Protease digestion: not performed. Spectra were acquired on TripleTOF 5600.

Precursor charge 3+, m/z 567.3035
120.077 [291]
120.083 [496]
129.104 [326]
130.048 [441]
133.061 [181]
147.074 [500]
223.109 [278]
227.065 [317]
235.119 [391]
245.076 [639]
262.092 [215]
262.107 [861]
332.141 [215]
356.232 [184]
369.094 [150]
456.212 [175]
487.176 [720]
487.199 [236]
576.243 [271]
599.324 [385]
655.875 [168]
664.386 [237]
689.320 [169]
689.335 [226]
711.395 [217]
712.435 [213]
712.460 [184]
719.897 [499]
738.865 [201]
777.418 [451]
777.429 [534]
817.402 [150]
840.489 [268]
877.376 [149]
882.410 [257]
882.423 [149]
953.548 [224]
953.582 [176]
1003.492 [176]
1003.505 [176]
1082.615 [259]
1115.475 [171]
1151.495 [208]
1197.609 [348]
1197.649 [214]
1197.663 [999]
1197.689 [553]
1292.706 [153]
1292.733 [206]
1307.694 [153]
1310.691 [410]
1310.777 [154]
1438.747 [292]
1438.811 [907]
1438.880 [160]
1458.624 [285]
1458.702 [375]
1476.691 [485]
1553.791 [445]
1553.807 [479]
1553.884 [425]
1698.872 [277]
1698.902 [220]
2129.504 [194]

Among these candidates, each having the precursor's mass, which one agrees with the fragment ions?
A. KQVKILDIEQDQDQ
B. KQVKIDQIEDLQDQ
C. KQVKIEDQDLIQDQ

Result: B, KQVKIDQIEDLQDQ.

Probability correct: 99%
Fragment assignments: 147.07 -> y1; 262.11 -> y2; 356.23 -> b3; 712.44 -> b6; 840.49 -> b7; 953.58 -> b8; 1082.62 -> b9; 1197.65 -> b10; 599.32 -> b10^2; 1310.69 -> b11; 655.88 -> b11^2; 1438.81 -> b12; 719.90 -> b12^2; 1553.81 -> b13; 777.42 -> b13^2; 130.05 -> y1-NH3; 245.08 -> y2-NH3; 1553.79 -> y13-H2O; 120.08 -> b2-H2O^2; 1292.73 -> b11-H2O; 711.40 -> b12-NH3^2